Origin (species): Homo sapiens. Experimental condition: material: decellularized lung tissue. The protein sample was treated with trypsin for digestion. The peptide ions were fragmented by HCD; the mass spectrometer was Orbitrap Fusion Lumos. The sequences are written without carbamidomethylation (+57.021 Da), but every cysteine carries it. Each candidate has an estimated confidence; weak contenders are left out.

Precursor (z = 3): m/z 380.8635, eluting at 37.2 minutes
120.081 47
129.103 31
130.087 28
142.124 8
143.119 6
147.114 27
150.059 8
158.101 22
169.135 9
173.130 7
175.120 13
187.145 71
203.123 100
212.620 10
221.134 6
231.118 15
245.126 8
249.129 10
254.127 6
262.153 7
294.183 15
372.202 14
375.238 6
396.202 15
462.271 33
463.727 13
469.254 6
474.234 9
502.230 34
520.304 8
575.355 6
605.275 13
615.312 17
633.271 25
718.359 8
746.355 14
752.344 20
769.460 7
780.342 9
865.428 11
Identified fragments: 147.114: y(1), 294.183: y(2), 463.727: y(7)^2, 129.103: y(1)-H2O, 130.087: y(1)-NH3, 187.145: a(2), 502.230: int ERSE, 120.081: imm. F
Sequence: TIERSEMFK
Probability correct: 0.70
Runners-up: none close
Observed mass: 1139.569 Da